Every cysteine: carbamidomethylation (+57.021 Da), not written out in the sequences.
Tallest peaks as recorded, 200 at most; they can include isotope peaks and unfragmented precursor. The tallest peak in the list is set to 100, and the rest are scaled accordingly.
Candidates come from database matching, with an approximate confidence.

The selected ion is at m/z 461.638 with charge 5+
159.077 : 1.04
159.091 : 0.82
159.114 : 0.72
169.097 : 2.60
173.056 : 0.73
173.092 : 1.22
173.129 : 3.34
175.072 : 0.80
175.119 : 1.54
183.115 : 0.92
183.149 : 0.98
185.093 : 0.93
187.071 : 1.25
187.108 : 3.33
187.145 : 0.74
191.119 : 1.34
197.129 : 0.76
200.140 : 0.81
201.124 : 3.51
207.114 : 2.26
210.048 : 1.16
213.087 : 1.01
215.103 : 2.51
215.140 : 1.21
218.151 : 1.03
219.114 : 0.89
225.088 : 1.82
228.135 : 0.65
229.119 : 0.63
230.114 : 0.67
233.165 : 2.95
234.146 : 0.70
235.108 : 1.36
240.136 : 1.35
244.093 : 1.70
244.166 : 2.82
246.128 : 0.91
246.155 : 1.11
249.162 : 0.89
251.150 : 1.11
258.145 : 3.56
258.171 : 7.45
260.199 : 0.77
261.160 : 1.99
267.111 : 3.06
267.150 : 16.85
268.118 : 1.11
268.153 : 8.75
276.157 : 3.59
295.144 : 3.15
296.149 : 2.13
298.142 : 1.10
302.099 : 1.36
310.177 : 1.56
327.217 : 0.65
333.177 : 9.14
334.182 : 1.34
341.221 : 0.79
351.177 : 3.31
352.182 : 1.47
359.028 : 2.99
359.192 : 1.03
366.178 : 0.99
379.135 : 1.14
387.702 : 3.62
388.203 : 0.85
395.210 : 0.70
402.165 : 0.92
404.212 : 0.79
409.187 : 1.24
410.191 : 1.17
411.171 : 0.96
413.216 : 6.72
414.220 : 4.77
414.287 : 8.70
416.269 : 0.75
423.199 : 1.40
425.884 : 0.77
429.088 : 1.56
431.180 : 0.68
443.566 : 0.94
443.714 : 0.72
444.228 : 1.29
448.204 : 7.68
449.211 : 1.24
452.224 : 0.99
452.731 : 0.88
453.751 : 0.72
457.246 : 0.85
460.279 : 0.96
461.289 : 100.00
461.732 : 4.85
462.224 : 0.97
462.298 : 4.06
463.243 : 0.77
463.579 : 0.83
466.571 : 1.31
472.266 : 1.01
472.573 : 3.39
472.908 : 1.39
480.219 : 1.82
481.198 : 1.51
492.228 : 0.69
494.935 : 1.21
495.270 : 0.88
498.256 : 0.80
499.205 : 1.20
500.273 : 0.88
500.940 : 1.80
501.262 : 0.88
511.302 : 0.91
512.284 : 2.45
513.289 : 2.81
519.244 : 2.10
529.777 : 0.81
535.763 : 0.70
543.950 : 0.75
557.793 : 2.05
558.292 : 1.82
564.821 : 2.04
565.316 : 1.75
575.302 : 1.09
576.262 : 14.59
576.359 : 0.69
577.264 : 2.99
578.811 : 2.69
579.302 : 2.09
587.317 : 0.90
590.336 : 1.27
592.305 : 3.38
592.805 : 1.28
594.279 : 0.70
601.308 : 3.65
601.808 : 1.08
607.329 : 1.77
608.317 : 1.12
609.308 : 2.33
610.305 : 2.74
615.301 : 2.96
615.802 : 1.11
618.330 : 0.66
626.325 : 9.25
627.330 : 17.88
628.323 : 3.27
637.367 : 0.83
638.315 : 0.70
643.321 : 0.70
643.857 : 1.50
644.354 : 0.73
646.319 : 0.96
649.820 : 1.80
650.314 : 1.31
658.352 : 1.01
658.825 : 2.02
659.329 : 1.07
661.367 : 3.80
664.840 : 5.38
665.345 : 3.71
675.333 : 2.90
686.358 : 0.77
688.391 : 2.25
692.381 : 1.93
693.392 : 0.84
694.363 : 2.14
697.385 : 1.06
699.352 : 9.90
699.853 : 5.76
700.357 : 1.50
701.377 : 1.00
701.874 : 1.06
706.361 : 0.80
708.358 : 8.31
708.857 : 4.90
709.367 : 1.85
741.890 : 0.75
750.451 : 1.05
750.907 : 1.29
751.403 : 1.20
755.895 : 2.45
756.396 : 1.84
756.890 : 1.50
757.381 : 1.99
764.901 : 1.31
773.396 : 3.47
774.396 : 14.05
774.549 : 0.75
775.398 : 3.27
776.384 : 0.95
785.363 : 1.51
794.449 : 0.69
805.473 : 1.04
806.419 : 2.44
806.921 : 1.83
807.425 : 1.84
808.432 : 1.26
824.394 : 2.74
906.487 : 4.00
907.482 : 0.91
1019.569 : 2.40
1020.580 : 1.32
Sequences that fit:
* VDLGRLHDLHGDSITVGADGEK	secure, 99%
Chemical formula: C97H158N30O35; Theoretical neutral mass: 2303.1506 Da; Bonds covered: 14 of 21; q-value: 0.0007; Organism: Caenorhabditis elegans; Residues whose order the peaks leave open: V1-D2, L3-D8, E21-K22
Labelled peaks:
  276.157 y2
  333.177 y3
  448.204 y4
  519.244 y5
  576.262 y6
  675.333 y7
  776.384 y8
  215.103 b2
  906.487 b8
  453.751 b8++
  1019.569 b9
  578.811 b10++
  607.329 b11++
  664.840 b12++
  443.566 b12+++
  708.358 b13++
  472.573 b13+++
  764.901 b14++
  543.950 b15+++
  258.145 y2-H2O
  431.180 y4-NH3
  310.177 b3-H2O
  637.367 b6-NH3
  699.352 b13-H2O++
  755.895 b14-H2O++
  806.419 b15-H2O++
  187.108 a2
  228.135 internal VGA
  244.093 internal GAD
  302.099 internal DGE
  327.217 internal LGR
  366.178 internal LHD
  423.199 internal DLHG
  334.182 y3 13C
  449.211 y4 13C
  472.908 b13+++ 13C
  577.264 y6 13C
  665.345 b12++ 13C
  699.853 b13-H2O++ 13C
  700.357 b13-H2O++ 13C2
  708.857 b13++ 13C
  756.396 b14-H2O++ 13C
  806.921 b15-H2O++ 13C
  807.425 b15-H2O++ 13C2
  1020.580 b9 13C

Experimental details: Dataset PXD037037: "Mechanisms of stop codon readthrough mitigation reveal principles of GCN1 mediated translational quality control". Species listed for the study: Caenorhabditis elegans and Homo sapiens. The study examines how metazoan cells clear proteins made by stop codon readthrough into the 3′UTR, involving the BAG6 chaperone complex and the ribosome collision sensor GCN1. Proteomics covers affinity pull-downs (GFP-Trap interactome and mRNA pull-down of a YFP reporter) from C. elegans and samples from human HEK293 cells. Digestion was done with trypsin. How were the spectra acquired? On Q Exactive HF, using HCD.